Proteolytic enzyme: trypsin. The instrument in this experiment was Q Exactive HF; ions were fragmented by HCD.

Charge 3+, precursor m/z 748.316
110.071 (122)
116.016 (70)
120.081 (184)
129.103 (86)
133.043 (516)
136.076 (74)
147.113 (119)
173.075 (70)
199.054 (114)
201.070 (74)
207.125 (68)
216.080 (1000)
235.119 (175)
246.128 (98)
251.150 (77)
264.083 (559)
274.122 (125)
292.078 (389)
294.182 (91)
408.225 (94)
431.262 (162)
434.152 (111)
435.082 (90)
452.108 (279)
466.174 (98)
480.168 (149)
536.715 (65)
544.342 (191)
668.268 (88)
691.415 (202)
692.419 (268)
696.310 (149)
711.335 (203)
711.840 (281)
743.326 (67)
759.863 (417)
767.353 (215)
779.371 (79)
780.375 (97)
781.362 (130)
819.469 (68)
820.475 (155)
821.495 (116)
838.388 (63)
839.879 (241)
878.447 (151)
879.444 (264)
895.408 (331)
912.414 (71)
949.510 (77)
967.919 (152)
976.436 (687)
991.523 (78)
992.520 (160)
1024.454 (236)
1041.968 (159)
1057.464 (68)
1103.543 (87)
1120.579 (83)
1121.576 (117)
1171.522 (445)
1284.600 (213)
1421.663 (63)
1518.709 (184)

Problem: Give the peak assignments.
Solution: 147.11 y_1 | 294.18 y_2 | 408.23 y_3 | 696.31 y_5 | 767.35 y_6 | 838.39 y_7 | 895.41 y_8 | 1024.45 y_9 | 1171.52 y_10 | 1284.60 y_11 | 1421.66 y_12 | 711.34 y_12 2+ | 1518.71 y_13 | 759.86 y_13 2+ | 839.88 y_14 2+ | 976.44 y_16 2+ | 1041.97 y_17 2+ | 292.08 b_2 | 452.11 b_3 | 480.17 b_7 2+ | 536.72 b_8 2+ | 129.10 y_1-H2O | 967.92 y_16-NH3 2+ | 133.04 a_1 | 264.08 a_2 | 207.13 int PH-CO | 235.12 int PH | 246.13 int C(+57.02)L-CO | 251.15 int HL | 274.12 int C(+57.02)L | 434.15 int C(+57.02)LC(+57.02) | 110.07 imm(H) | 120.08 imm(F) | 711.84 y_12 2+ iso1

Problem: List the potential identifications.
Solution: C(+57.02)MC(+57.02)LC(+57.02)PHLFEGAAC(+57.02)QNFK, probability 99%

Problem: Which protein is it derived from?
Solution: MACPF domain-containing protein (F2P81_016293, A0A6A4SHP5), residues 485 to 502 (not unique: other genes encoding it, 1).